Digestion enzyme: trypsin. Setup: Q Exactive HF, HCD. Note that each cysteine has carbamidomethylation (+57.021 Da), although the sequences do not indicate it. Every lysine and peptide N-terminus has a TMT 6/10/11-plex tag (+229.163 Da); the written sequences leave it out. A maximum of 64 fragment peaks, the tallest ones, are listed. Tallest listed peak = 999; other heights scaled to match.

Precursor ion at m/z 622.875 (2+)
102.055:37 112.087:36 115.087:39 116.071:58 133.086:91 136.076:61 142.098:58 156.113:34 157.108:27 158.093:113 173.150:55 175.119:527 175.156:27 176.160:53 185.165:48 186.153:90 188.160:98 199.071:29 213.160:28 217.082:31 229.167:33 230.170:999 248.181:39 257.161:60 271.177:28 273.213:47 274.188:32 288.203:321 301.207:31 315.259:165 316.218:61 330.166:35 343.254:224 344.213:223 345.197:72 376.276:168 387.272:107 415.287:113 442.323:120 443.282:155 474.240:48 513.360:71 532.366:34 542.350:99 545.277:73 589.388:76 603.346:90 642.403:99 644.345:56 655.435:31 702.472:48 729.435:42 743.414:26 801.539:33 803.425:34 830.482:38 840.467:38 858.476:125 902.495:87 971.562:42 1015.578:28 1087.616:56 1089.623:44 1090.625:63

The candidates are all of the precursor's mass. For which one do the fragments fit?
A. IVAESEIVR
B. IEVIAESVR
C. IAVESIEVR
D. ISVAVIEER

The peptide is IVAESEIVR (A). Count of matched b and y ions: 13 for A, 5 for B, 9 for C and 3 for D.

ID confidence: 99%
Peak assignments:
102.055 immonium E
112.087 immonium R-NH3
157.108 y1-H2O
158.093 y1-NH3
175.119 y1
230.170 whole tag
257.161 y2-NH3
274.188 y2
315.259 a1
330.166 int(SEI)
343.254 b1
387.272 y3
442.323 b2
513.360 b3
603.346 y5
642.403 b4
729.435 b5
803.425 y7
830.482 a6
840.467 b6-H2O
858.476 b6
902.495 y8
971.562 b7
Likely also present: NVVLGGVK/2 at m/z 622.41, with y1 376.276, b2 443.282, y3 532.366, b3 542.350, y4 589.388, b4 655.435, y5 702.472, y6 801.539